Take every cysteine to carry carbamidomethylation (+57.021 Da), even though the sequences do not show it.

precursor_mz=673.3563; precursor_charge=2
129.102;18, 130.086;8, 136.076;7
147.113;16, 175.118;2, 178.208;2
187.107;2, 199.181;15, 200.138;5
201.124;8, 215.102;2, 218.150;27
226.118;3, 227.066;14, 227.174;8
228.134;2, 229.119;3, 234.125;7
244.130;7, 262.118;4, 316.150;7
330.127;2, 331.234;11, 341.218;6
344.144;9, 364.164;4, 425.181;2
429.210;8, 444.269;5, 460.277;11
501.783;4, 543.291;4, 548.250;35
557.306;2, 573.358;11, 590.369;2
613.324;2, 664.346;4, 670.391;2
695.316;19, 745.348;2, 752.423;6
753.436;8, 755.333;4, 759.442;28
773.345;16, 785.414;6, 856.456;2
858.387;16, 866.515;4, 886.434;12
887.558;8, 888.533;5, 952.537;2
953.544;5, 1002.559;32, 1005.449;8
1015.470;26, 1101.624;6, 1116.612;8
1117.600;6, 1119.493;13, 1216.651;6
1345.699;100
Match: [+42.0106]-SDVDKWIEIAK
Posterior probability: 99%
Molecular formula: C61H96N14O20
Calculated monoisotopic mass: 1344.6925 Da
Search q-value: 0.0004
Residues whose order the peaks leave open: none
Matched peaks: 129.102: y1-H2O; 130.086: y1-NH3; 147.113: y1; 187.107: int. DV-CO; 200.138: y2-H2O; 201.124: y2-NH3; 215.102: int. DV; 218.150: y2; 227.066: b2-H2O; 244.130: int. DK; 316.150: a3; 330.127: int. DVD; 331.234: y3; 344.144: b3; 429.210: int. WIE; 444.269: y7 2+; 460.277: y4; 501.783: y8 2+; 543.291: int. DKWI; 557.306: int. KWIE; 573.358: y5; 664.346: precursor-H2O 2+; 745.348: a6; 755.333: b6-H2O; 759.442: y6; 773.345: b6; 886.434: b7; 1002.559: y8; 1015.470: b8; 1101.624: y9; 1216.651: y10; 1345.699: precursor

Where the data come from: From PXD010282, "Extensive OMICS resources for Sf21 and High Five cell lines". The study's record names Spodoptera frugiperda and Trichoplusia ni. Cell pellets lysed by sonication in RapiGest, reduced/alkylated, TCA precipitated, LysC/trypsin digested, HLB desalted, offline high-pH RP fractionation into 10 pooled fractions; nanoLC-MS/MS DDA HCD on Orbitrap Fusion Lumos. Experimental condition: strain: High Five; material: cells; extract: tryptic peptides, high pH reversed-phase prefractionated; method: MaxQuant Andromeda peak list, HCD FTMS. Peptides were produced with trypsin as the protease. Processing: isotope clusters collapsed and converted to charge 1; other peaks left as measured.